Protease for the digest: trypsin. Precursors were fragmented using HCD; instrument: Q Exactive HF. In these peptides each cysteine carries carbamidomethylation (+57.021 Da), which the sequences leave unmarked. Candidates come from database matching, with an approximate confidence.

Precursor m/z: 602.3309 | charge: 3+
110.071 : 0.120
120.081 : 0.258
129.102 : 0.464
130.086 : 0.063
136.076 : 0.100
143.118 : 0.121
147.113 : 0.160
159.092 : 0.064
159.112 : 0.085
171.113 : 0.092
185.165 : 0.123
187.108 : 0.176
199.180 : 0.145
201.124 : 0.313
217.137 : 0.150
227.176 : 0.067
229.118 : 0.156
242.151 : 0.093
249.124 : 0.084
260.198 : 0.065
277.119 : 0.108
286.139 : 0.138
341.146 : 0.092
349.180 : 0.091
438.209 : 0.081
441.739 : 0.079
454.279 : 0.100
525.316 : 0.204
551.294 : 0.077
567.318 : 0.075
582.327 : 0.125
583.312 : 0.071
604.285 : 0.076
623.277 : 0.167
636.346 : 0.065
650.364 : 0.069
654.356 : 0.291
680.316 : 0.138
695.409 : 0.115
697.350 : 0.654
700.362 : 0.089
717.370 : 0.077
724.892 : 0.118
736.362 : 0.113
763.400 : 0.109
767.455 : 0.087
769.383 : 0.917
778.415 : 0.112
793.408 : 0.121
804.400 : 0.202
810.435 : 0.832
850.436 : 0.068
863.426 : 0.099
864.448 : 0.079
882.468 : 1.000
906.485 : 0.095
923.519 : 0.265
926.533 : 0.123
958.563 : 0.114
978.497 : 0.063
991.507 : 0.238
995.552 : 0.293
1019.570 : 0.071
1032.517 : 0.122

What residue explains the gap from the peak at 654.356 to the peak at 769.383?
A difference of 115.027 is observed; it matches aspartate (D), residue mass 115.027.

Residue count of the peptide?
Residues: 16.

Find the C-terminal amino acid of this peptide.
Lysine, written K.

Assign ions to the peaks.
147.113: y1, 260.198: y2, 454.279: y4, 525.316: y5, 654.356: y6, 769.383: y7, 882.468: y8, 441.739: y8(2+), 995.552: y9, 724.892: y13(2+), 229.118: b2, 583.312: b5, 697.350: b6, 349.180: b6(2+), 810.435: b7, 923.519: b8, 129.102: y1-H2O, 130.086: y1-NH3, 636.346: y6-H2O, 793.408: b7-NH3, 906.485: b8-NH3, 1019.570: b9-NH3, 567.318: b10-H2O(2+), 201.124: a2, 199.180: internal-IL-CO, 227.176: internal-IL, 341.146: internal-PEN, 110.071: H immonium

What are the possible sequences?
1. DLKPENILLDEAGHIK | 99%

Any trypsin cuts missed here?
None were missed.

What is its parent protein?
Ribosomal protein S6 kinase (F2P81_007844, A0A6A4T3Z3), residues 216 to 231 (shared; other genes: 3).